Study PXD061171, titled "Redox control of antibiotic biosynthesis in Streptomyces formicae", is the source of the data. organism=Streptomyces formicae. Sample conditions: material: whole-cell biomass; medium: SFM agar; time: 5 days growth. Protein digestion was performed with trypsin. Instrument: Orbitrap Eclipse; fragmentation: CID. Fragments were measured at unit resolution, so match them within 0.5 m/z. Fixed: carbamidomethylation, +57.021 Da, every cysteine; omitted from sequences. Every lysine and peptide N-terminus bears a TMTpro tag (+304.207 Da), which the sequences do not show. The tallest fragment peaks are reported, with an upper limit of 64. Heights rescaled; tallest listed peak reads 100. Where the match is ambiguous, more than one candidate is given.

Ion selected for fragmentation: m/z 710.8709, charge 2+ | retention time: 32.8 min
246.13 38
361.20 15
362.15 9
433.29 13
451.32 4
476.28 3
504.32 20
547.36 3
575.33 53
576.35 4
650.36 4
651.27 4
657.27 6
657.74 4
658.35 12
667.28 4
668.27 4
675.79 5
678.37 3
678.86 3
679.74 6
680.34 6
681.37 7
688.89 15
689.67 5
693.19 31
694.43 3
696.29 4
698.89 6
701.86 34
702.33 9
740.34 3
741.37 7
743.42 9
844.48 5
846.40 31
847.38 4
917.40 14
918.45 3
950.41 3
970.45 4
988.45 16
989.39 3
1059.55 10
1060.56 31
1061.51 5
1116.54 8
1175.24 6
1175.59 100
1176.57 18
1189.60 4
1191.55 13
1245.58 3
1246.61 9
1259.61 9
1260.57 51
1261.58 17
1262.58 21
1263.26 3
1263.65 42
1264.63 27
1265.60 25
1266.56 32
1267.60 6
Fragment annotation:
246.13: y2+
361.20: y3+
433.29: b2+
504.32: b3+
547.36: a4+
575.33: b4+
576.35: b4+ iso1
678.37: y6+
701.86: p-H2O++
743.42: b6+
844.48: b7+
846.40: y8+
847.38: y8+ iso1
917.40: y9+
918.45: y9+ iso1
970.45: y10-H2O+
988.45: y10+
989.39: y10+ iso1
1059.55: y11+
1060.56: b9+
1061.51: b9+ iso1
1175.59: b10+
1176.57: b10+ iso1
1246.61: b11+
Likeliest peptide: GAAAPATTDDAR, probability 0.99
Calculated mass: 1419.7279 Da
Error: -0.4 ppm
Share of listed intensity explained: 51%
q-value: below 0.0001
Taxon: Streptomyces formicae
Stretches of unproven order: P5-A6, T8-D9